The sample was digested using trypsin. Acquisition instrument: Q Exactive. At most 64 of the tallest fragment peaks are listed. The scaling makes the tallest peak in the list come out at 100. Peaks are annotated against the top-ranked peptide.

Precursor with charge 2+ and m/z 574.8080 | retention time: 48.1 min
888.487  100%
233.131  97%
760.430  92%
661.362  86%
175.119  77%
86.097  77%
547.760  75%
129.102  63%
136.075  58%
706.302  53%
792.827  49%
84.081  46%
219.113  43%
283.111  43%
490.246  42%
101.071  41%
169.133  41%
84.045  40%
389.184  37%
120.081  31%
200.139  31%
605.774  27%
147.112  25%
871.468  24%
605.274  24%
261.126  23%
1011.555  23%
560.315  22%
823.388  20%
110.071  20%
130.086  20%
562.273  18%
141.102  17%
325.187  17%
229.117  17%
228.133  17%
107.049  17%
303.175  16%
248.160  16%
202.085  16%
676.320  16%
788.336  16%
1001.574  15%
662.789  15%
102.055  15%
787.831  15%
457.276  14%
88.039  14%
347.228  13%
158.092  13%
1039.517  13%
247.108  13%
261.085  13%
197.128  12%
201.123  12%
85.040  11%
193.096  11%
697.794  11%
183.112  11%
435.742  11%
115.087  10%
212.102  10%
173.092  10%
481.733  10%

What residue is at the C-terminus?
R, arginine.

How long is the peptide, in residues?
Peptide length = 10 residues.

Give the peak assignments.
84.045 = immonium Q-NH3, 86.097 = immonium L/I, 101.071 = immonium Q, 158.092 = y1-NH3+, 175.119 = y1+, 197.128 = b2-CH4SO+, 233.131 = a2+, 261.126 = b2+, 325.187 = b3-CH4SO+, 389.184 = b3+, 435.742 = y8-H2O++, 560.315 = y5+, 661.362 = y6+, 760.430 = y7+, 871.468 = y8-NH3+, 888.487 = y8+, 1001.574 = y9+

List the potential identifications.
M[+15.9949]LQVTSNALR
Confidence: 0.99
Also possible: none in contention

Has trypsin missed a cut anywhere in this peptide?
No.